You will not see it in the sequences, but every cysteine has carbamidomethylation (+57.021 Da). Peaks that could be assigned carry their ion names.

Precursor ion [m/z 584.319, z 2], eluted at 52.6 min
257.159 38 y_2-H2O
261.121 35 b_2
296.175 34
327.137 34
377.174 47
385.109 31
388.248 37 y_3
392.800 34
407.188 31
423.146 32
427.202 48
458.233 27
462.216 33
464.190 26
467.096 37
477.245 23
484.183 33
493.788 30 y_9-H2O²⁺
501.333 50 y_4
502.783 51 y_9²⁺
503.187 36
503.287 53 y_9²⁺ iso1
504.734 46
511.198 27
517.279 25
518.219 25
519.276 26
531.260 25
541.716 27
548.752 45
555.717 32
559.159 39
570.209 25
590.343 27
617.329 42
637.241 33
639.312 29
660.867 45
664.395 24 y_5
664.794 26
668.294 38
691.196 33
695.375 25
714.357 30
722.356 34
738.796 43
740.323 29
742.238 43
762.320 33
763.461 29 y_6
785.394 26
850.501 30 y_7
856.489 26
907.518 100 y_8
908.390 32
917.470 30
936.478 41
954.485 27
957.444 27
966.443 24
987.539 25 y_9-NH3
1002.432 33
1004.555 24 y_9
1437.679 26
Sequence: YPGSVYLLQK, 99%
Modifications: none
Formula: C56H86N12O15
Monoisotopic mass: 1166.6336 Da
Precursor neutral mass: 1166.623 Da
Termini: one end was not made by the enzyme
Residues the ladder does not order: L8-K10

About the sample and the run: Conditions of this sample: organism: Macaca fascicularis; material: sperm. Proteolysis: trypsin. The instrument in this experiment was timsTOF Pro.